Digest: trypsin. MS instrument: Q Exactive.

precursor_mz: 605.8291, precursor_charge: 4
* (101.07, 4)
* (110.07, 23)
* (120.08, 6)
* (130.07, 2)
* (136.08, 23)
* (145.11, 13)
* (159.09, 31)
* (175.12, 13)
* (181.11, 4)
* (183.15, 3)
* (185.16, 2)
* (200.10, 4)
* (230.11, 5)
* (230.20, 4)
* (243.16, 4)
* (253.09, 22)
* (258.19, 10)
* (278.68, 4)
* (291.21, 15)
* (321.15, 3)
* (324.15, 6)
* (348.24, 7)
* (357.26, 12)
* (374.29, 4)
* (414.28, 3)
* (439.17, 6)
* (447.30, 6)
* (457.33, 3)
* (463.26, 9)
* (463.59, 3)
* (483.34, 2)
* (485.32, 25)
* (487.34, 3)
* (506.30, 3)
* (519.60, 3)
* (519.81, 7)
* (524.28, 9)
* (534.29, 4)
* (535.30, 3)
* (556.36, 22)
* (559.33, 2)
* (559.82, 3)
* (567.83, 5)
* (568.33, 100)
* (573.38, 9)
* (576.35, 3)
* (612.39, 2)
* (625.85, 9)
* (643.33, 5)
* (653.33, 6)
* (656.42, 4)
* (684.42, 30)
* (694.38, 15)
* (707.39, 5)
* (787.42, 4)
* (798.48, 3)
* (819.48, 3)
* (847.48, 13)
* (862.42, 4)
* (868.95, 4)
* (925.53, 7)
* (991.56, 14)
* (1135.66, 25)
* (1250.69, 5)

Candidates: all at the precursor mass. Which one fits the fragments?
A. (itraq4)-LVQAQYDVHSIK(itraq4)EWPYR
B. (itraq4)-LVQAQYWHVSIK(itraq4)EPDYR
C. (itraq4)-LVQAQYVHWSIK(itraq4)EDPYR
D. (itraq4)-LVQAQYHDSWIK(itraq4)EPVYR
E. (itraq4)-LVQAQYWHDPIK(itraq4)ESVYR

Option E, (itraq4)-LVQAQYWHDPIK(itraq4)ESVYR. b and y ions with a match: 12 for A, 12 for B, 9 for C, 9 for D and 20 for E.

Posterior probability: 0.99
Interpreted peaks:
101.07	Q immonium
110.07	H immonium
136.08	Y immonium
145.11	tag ion
159.09	W immonium
175.12	y1
200.10	int(QA)
230.20	a1
253.09	int(HD)
258.19	b1
321.15	y2-NH3
324.15	int(WH)
357.26	b2
439.17	int(WHD)
457.33	a3
463.26	y6^2
483.34	int(PIK(itraq4))
485.32	b3
519.81	y7^2
524.28	y4
556.36	b4
559.33	y8-H2O^2
559.82	y8-NH3^2
568.33	y8^2
612.39	int(PIK(itraq4)E)
625.85	y9^2
643.33	b9^2
653.33	y5
656.42	a5
684.42	b5
694.38	y10^2
787.42	y11^2
798.48	int(PIK(itraq4)ESV)
819.48	a6
847.48	b6
868.95	y12^2
925.53	y6
1135.66	y8
1250.69	y9